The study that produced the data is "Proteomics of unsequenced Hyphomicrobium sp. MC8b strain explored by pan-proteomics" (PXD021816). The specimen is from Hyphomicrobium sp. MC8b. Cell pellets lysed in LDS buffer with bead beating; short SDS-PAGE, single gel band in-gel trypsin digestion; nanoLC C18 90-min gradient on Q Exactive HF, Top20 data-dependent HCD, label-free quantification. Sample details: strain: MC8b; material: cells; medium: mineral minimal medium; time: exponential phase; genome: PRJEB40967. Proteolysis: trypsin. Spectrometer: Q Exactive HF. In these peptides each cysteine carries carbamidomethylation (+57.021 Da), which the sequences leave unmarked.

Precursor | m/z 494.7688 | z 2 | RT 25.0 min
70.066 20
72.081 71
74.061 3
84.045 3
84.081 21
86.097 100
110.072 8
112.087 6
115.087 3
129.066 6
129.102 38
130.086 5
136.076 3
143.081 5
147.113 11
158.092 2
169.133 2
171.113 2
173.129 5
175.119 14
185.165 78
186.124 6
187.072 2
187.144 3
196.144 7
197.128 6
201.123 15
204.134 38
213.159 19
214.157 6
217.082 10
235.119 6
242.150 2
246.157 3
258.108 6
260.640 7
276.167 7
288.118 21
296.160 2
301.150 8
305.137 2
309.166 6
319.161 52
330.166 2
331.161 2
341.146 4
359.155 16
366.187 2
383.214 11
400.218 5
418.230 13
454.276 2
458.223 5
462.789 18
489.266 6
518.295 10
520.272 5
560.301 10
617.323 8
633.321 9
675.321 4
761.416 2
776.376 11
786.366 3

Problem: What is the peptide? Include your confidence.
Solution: VLTDAAVN(+0.98)GK
Assignment confidence: near certain, 99%

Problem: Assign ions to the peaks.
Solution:
m/z 86.097: imm(L/I)
m/z 185.165: a2
m/z 72.081: imm(V)
m/z 319.161: y3
m/z 129.102: y1-H2O
m/z 204.134: y2
m/z 84.081: imm(K-NH3)
m/z 288.118: internal TDA
m/z 213.159: b2
m/z 359.155: internal TDAA
m/z 418.230: y4
m/z 147.113: y1
m/z 776.376: y8
m/z 217.082: internal TD
m/z 560.301: y6
m/z 301.150: y3-H2O
m/z 258.108: internal DAA
m/z 489.266: y5
m/z 186.124: y2-H2O
m/z 130.086: y1-NH3
m/z 143.081: internal AA
m/z 400.218: y4-H2O
m/z 675.321: y7
m/z 115.087: internal AA-CO
m/z 74.061: imm(T)
m/z 171.113: internal AV
m/z 330.166: internal LTD
m/z 187.072: internal DA
m/z 242.150: internal AAV

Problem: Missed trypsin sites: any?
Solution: Zero.